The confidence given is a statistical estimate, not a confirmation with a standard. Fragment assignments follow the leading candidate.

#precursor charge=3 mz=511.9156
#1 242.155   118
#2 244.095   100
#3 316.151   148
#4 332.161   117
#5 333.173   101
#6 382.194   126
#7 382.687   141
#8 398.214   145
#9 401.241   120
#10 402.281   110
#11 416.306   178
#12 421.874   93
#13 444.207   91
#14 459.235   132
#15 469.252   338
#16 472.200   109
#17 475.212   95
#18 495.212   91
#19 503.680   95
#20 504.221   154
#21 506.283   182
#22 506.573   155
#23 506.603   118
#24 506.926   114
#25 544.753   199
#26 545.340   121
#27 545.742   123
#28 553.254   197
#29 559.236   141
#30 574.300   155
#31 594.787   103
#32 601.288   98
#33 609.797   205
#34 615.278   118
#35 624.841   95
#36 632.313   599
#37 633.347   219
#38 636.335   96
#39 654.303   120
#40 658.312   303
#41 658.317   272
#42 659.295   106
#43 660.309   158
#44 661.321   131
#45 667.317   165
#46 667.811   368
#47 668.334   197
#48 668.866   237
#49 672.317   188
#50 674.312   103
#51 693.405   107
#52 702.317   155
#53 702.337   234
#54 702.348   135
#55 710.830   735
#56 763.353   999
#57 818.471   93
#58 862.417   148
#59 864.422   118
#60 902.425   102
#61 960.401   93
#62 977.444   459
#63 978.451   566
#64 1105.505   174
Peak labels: [(316.15, "b3"), (398.21, "y3"), (444.21, "SDLQ internal"), (469.25, "y4"), (472.20, "DLQD internal"), (544.75, "y9-17^2"), (553.25, "y9^2"), (601.29, "y10-17^2"), (609.80, "y10^2"), (615.28, "y5-17"), (632.31, "y5"), (654.30, "b6-18"), (658.31, "y11-18^2"), (667.32, "y11^2"), (672.32, "b6"), (702.32, "y12-17^2"), (710.83, "y12^2"), (763.35, "y6"), (862.42, "y7"), (902.43, "b8"), (977.44, "y8"), (978.45, "y8+i"), (1105.51, "y9")]
Putative peptide: LSDLQDVMYAHNK
Probability correct: 0.99
PTMs: none
Theoretical neutral mass: 1532.7293 Da
Precursor error: -2.8 ppm
Share of listed intensity explained: 53%
Backbone bonds with an ion: 10 of 12
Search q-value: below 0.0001

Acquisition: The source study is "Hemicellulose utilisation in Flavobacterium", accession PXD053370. Species: Flavobacterium sp. F52. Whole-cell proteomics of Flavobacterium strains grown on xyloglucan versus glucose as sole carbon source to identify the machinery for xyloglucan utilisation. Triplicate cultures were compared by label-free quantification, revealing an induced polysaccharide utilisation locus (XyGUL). Sample details: strain: DSM2064 (UW101); material: whole cells; medium: minimal A medium with glucose. Enzyme used for proteolysis: trypsin. Data acquired on Orbitrap Fusion.